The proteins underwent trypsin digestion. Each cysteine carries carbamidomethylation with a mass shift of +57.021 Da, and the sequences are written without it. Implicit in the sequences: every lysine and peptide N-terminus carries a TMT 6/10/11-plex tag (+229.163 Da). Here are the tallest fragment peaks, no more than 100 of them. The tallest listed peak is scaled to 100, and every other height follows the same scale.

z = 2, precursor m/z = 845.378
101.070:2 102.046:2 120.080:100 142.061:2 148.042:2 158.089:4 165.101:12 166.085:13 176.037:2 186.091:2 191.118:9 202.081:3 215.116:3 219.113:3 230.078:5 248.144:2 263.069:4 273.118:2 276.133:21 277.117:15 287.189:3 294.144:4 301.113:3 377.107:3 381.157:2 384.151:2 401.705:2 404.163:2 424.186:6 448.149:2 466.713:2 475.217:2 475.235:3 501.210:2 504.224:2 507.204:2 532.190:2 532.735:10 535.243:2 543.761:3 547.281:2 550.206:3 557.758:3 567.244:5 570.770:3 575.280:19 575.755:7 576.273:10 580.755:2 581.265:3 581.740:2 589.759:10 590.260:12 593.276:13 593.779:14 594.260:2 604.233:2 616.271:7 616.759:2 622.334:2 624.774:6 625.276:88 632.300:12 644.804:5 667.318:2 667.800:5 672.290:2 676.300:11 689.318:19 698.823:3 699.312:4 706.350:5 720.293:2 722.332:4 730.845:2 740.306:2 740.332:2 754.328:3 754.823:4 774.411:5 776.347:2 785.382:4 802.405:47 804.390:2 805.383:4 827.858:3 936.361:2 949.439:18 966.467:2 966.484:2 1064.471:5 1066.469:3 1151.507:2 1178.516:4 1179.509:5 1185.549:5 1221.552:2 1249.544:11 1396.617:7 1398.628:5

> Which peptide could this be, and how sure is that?
GCQGGLM(ox)DNAFQF
Certainty: confident, 99%

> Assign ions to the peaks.
166.085: y1 | 294.144: y2 | 287.189: b1 | 575.280: b3 | 632.300: b4 | 689.318: b5 | 802.405: b6 | 949.439: b7 | 1064.471: b8 | 1178.516: b9 | 1249.544: b10 | 1396.617: b11 | 276.133: y2-H2O | 277.117: y2-NH3 | 424.186: y3-NH3 | 672.290: b5-NH3 | 785.382: b6-NH3 | 1185.549: b10-CH4SO | 547.281: a3 | 774.411: a6 | 1221.552: a10 | 191.118: AF-CO internal | 202.081: DN-CO internal | 219.113: AF internal | 230.078: DN internal | 263.069: M(ox)D internal | 301.113: DNA internal | 448.149: M(ox)DNA internal | 101.070: imm(Q) | 120.080: imm(F)

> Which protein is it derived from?
Cysteine peptidase 3 (A0A8K1NY12, Haematococcus lacustris), residues 212 to 224.

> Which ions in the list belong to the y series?
y1 and y2.

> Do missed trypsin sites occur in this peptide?
None.